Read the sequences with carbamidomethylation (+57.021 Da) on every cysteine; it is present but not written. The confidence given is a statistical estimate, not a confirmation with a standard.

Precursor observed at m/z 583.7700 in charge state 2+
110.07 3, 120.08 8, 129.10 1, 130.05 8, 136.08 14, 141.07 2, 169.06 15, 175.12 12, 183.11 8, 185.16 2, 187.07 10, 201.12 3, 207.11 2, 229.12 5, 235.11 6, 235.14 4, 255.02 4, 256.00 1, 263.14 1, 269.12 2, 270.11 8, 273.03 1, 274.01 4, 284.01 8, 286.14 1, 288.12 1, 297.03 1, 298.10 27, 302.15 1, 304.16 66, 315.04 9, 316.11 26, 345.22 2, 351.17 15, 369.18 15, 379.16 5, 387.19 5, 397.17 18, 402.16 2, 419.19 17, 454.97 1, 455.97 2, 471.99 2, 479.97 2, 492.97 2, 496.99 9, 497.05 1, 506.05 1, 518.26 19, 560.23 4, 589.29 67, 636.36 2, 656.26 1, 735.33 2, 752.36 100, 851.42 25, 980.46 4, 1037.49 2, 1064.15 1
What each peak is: 175.12 y1 +R, 304.16 y2 +E, 419.19 y3 +D, 518.26 y4 +V, 589.29 y5 +A, 752.36 y6 +Y, 851.42 y7 +V, 980.46 y8 +E, 1037.49 y9 +G, 187.07 b2 +EG, 316.11 b3 +E, 402.16 y3-17, 286.14 y5-18^2, 735.33 y6-17, 169.06 b2-18, 298.10 b3-18, 397.17 b4-18, 560.23 b5-18, 288.12 a3, 201.12 internal EV-28, 207.11 internal YA-28, 229.12 internal EV, 235.11 internal YA, 235.14 internal VY-28, 263.14 internal VY, 136.08 immonium Y
Rank 1: EGEVYAVDER
ID confidence: high
Mods: none
Error: +0.3 ppm
Share of listed intensity explained: 77%
Bond coverage: 9 of 9
Residues whose order the peaks leave open: none

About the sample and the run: This one is from Homo sapiens. Fragmentation method: HCD.